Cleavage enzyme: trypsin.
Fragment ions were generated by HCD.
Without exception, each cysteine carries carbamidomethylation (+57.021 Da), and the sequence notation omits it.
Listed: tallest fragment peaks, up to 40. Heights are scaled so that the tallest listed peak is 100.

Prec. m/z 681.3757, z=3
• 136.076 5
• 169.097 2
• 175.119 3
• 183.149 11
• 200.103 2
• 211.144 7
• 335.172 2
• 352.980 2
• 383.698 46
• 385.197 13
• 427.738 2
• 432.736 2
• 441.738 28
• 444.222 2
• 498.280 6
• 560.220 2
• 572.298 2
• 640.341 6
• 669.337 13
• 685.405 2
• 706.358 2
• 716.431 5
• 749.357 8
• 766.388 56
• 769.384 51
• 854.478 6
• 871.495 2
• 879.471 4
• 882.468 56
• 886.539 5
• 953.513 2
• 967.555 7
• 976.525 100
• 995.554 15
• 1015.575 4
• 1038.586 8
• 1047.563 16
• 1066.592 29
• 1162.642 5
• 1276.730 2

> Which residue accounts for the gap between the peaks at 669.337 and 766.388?
That is a gap of 97.051, so it matches proline (P) (residue mass 97.053).

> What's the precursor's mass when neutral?
A neutral mass of 2041.105 Da follows from (m/z − 1.00728) × 3.

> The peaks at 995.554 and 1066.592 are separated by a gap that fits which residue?
Here the gap is 71.038, a match for alanine (A) with its residue mass of 71.037.

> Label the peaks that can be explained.
175.119 is y1 +R, 669.337 is y5, 335.172 is y5^2, 766.388 is y6 +P, 383.698 is y6^2, 879.471 is y7 +L, 976.525 is y8 +P, 1047.563 is y9 +A, 444.222 is b4, 640.341 is b6 +PV, 769.384 is b7 +E, 385.197 is b7^2, 882.468 is b8 +L, 441.738 is b8^2, 995.554 is b9 +L, 498.280 is b9^2, 1066.592 is b10 +A, 1276.730 is b12 +PL, 749.357 is y6-17, 432.736 is b8-18^2, 854.478 is a8, 967.555 is a9, 169.097 is int. AP, 183.149 is int. PL-28, 211.144 is int. PL, 136.076 is imm Y

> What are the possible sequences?
  ARDTPVELLAPLPPYFSR [very strong]

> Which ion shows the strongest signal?
The ion y8 gives the peak at m/z 976.525; it corresponds to the last 8 residues (PLPPYFSR), charge 1+.

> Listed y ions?
y1, y5, y6, y7, y8 and y9.

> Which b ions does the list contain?
b4, b6, b7, b8, b9, b10 and b12.